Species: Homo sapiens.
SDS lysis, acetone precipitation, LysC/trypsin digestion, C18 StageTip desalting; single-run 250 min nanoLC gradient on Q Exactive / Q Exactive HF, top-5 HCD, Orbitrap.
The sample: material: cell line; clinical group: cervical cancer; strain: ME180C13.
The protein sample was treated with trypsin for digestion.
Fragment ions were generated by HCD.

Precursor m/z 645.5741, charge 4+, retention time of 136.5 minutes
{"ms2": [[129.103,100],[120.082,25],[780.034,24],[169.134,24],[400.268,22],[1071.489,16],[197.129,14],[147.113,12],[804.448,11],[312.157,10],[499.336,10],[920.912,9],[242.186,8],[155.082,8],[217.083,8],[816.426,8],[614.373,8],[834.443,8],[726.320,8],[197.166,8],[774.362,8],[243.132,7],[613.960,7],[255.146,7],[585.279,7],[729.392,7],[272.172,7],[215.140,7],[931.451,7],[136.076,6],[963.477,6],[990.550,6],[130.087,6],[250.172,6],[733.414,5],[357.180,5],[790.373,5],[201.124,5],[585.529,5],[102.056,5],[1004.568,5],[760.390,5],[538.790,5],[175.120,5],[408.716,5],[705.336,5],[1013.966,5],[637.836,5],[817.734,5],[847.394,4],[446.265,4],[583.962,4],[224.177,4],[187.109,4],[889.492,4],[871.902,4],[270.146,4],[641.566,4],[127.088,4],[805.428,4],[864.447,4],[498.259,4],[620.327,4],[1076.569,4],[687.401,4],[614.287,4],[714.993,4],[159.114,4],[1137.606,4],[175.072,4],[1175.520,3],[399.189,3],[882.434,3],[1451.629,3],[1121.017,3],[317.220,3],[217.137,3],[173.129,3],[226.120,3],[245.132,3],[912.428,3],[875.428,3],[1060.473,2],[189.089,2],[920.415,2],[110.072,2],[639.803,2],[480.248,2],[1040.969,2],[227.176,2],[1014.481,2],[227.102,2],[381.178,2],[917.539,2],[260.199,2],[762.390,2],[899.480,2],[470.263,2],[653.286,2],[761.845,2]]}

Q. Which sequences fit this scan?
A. KLPVDSVFNKFEDEDSDDVPRK
Confidence: 99%

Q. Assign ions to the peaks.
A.
102.056 imm. E
120.082 imm. F
129.103 y1-H2O
130.087 y1-NH3
147.113 y1
224.177 b2-H2O
242.186 b2
250.172 y4++
312.157 int. PVD
399.189 int. PVDS
400.268 y3
408.716 y7++
498.259 int. PVDSV
499.336 y4
585.279 y20++++
585.529 y20++++ 13C
614.287 y15+++
614.373 y5
726.320 y12++
729.392 y6
760.390 b13++
780.034 y20+++
790.373 y13++
816.426 y7
817.734 y21+++
847.394 y14++
882.434 b15++
920.912 y15++
931.451 y8
1013.966 y17++
1040.969 b18++
1071.489 y18++
1121.017 y19++
1175.520 y10
1451.629 y12